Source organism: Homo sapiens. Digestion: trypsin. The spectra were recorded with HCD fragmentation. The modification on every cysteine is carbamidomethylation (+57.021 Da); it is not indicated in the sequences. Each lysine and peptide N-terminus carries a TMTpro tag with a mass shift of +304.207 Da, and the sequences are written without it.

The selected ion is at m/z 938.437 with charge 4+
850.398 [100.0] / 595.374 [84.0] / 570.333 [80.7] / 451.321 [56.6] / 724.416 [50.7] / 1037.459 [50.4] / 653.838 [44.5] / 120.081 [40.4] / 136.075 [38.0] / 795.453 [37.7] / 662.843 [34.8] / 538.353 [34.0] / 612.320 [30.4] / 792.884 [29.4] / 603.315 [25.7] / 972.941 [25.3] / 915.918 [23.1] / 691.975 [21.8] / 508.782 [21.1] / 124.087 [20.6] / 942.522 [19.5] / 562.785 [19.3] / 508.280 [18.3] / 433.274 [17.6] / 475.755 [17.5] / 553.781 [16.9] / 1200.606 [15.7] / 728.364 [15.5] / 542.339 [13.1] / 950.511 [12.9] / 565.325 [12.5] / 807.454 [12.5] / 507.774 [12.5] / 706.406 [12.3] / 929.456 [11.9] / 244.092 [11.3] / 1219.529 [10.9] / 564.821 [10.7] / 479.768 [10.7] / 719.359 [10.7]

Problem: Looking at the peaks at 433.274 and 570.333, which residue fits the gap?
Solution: gap=137.059; residue=histidine (H); residue mass=137.059

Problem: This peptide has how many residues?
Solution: 28 residues long.

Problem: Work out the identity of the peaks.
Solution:
120.081 → immonium F
136.075 → immonium Y
244.092 → internal-NE
433.274 → b1
451.321 → y1
475.755 → b6^2+
538.353 → y2
542.339 → a2
553.781 → b8-18^2+
562.785 → b8^2+
570.333 → b2
595.374 → y3
603.315 → b9-18^2+
612.320 → b9^2+
653.838 → b10-18^2+
662.843 → b10^2+
706.406 → y4-18
719.359 → b11-18^2+
724.416 → y4
728.364 → b11^2+
792.884 → b12^2+
795.453 → y5
850.398 → b13^2+
915.918 → b14^2+
942.522 → y6
950.511 → b6
972.941 → b15^2+
1037.459 → b16^2+
1200.606 → y8
1219.529 → b19^2+

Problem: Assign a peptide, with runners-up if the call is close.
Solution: QHPPADSSVTMEDMNEYSNIEEFAEGSK (prob. 99%)

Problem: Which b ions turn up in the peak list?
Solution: b1, b2, b6, b8, b9, b10, b11, b12, b13, b14, b15, b16 and b19.